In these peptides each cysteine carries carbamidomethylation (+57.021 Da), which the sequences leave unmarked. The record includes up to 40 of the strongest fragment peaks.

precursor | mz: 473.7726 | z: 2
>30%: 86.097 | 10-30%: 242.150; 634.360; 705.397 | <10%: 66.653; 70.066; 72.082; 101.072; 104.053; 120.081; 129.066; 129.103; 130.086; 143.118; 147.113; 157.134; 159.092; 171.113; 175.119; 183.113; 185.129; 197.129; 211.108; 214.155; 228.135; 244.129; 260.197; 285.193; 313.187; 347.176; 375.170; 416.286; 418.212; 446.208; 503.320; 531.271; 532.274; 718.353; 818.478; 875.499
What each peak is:
* 147.11 = y1
* 260.20 = y2
* 416.29 = y4
* 503.32 = y5
* 634.36 = y6
* 705.40 = y7
* 818.48 = y8
* 875.50 = y9
* 129.07 = b2
* 242.15 = b3
* 313.19 = b4
* 129.10 = y1-H2O
* 130.09 = y1-NH3
* 101.07 = a2
* 214.16 = a3
* 285.19 = a4
* 143.12 = internal-GL-CO
* 157.13 = internal-LA-CO
* 171.11 = internal-GL
* 185.13 = internal-LA
* 244.13 = internal-SGV
* 375.17 = internal-MSGV
* 72.08 = imm(V)
* 86.10 = imm(L/I)
* 104.05 = imm(M)
Candidate peptides:
  AGLAMSGVLK [almost certain]
Theoretical neutral mass: 945.5317 Da | Matched intensity: 81% | Protein match: DUF2125 domain-containing protein (Pden_2686, A1B5H9) | Organism: Paracoccus denitrificans | Neutral mass: 945.531 Da

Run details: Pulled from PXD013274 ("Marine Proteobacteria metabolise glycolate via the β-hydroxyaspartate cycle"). Sample source (organism): Paracoccus denitrificans PD1222. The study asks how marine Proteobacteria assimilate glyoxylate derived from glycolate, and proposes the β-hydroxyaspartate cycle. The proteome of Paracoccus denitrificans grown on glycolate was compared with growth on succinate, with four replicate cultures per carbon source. The sample: strain: PD1222; material: cells; time: mid-exponential phase; extract: SDS lysate, tryptic peptides (SP3). For digestion, trypsin was used. MS instrument: Q Exactive.